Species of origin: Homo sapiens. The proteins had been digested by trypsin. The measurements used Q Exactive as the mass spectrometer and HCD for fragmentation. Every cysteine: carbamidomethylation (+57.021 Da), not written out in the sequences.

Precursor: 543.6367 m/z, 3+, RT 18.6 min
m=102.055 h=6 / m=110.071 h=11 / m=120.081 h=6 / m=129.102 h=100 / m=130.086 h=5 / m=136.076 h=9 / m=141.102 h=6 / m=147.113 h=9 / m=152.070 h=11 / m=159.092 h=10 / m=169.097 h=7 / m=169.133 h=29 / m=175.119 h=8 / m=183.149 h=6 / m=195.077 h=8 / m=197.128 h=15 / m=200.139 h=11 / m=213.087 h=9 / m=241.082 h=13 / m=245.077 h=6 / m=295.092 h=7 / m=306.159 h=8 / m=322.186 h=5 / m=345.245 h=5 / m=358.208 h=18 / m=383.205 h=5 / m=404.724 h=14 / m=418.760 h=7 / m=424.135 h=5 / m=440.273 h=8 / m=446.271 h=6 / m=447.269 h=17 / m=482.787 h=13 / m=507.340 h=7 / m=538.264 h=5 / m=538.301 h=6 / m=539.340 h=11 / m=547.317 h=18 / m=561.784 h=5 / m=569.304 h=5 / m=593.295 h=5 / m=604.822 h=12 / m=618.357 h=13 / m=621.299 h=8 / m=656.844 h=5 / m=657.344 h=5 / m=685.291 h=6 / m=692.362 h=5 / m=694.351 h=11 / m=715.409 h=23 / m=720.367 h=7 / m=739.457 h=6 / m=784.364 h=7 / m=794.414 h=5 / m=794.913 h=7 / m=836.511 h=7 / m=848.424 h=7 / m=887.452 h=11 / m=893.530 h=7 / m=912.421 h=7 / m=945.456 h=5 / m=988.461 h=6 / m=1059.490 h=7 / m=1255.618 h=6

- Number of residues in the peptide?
  13 residues long.

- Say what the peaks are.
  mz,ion
175.12,y1
322.19,y2
538.26,y4
685.29,y5
784.36,y6
912.42,y7
561.78,y9++
129.10,b2++
507.34,b4
621.30,y5-CH4SO
720.37,y6-CH4SO
848.42,y7-CH4SO
102.06,imm. E
110.07,imm. H
120.08,imm. F

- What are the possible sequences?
    KKIHPLQVM[+15.9949]SEFR (0.99)
Likely also present: AKPVWYAGRDPAAAPATGNKK (4+), giving y1 147.11, b2 200.14, y4 446.27, y5 547.32, y6 618.36, y7 715.41